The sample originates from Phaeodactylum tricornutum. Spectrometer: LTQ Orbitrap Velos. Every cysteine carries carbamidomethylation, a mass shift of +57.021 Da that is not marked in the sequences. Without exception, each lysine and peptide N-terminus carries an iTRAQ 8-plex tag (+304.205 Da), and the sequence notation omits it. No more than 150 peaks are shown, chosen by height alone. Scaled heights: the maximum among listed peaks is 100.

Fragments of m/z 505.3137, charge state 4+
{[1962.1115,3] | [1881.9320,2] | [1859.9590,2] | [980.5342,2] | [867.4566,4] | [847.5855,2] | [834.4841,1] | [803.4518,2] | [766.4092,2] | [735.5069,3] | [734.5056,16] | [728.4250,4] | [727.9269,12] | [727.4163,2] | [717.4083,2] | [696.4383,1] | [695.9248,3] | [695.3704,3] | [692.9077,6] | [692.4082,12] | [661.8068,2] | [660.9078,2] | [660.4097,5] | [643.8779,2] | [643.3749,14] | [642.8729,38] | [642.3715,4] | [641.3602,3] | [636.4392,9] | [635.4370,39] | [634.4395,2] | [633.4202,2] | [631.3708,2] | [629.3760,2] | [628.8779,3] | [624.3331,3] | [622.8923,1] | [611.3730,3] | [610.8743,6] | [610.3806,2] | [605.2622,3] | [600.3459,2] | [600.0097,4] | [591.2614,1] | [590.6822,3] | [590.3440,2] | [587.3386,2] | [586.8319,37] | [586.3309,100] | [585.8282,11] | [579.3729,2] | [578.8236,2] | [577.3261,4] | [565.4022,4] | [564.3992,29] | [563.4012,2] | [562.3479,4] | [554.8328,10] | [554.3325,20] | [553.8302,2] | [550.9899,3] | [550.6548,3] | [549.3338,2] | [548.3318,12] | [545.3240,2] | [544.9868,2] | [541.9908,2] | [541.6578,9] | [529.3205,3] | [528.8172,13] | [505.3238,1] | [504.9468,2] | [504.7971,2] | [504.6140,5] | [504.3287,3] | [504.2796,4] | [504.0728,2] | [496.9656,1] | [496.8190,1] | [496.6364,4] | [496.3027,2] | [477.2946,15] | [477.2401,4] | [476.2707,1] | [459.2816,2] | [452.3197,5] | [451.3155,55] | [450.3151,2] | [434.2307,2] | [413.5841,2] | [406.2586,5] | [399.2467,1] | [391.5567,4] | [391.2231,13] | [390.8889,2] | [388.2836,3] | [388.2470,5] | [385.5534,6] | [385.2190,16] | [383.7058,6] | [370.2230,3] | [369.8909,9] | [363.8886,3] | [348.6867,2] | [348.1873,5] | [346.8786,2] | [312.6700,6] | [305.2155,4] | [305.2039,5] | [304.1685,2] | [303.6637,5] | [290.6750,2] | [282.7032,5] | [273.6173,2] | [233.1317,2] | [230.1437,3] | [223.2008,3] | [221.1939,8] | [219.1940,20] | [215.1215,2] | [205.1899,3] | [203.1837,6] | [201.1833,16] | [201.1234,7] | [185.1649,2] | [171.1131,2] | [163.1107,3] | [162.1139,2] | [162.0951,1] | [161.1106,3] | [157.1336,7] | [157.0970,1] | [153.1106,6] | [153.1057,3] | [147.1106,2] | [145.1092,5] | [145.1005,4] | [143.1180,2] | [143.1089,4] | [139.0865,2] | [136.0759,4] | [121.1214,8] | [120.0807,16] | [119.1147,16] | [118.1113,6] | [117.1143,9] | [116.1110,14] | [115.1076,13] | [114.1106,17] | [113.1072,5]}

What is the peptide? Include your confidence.
  TAM[Oxidation]KDIVALK (99%)

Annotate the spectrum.
* 586.3309 = b5^2
* 451.3155 = y1
* 635.4370 = y3
* 642.8729 = b6^2
* 586.8319 = b5^2 isotope
* 564.3992 = y2
* 114.1106 = reporter ion
* 734.5056 = y4
* 119.1147 = reporter ion
* 477.2946 = b2
* 116.1110 = reporter ion
* 643.3749 = b6^2 isotope
* 528.8172 = b4^2
* 115.1076 = reporter ion
* 727.9269 = b8^2
* 692.4082 = b7^2
* 548.3318 = internal-KD
* 117.1143 = reporter ion
* 636.4392 = y3 isotope
* 121.1214 = reporter ion
* 692.9077 = b7^2 isotope
* 118.1113 = reporter ion
* 113.1072 = reporter ion
* 406.2586 = b1
* 282.7032 = y2^2
* 452.3197 = y1 isotope
* 305.2155 = intact tag
* 728.4250 = b8^2 isotope
* 577.3261 = b5-H2O^2
* 565.4022 = y2 isotope
* 735.5069 = y4 isotope
* 624.3331 = b3
* 695.3704 = internal-M[Oxidation]KD
* 529.3205 = b4^2 isotope
* 549.3338 = internal-KD isotope
* 459.2816 = b2-H2O
* 143.1180 = internal-VA-CO
* 171.1131 = internal-VA
* 587.3386 = b5^2 2nd isotope
* 643.8779 = b6^2 2nd isotope
* 766.4092 = internal-AM[Oxidation]KD
* 847.5855 = y5

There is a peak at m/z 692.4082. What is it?
Identity of m/z 692.4082: b7^2 - the first 7 residues (TAMKDIV), charge 2+.

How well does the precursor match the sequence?
The calculated m/z equals 505.3166; accordingly, the error equals -5.8 ppm.